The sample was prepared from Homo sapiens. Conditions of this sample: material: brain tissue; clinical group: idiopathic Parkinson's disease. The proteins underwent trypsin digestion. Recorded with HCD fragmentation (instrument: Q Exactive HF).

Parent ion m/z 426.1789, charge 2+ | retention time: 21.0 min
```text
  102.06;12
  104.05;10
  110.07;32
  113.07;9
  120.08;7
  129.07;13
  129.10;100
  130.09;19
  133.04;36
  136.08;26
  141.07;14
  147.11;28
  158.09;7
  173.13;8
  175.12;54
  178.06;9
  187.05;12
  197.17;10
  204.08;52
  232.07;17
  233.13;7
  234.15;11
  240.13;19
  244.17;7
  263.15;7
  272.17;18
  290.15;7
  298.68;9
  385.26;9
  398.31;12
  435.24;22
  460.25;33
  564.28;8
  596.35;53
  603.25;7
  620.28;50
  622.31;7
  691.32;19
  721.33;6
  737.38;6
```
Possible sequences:
1) C(cam)AC(cam)GLDR, 0.99
PTMs: carbamidomethylation on C1 and carbamidomethylation on C3
Molecular formula: C31H54N12O12S2
Error: +0.8 ppm
Intensity explained: 36%
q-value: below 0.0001
Source protein: Contactin-associated protein 1 (CNTNAP1, P78357)
Position in protein: 715-721
Annotated peaks: a(1) (133.04), y(1)-NH3 (158.09), y(1) (175.12), a(2) (204.08), b(2) (232.07), y(2) (290.15), y(4) (460.25), y(5)-NH3 (603.25), y(5) (620.28), y(6) (691.32)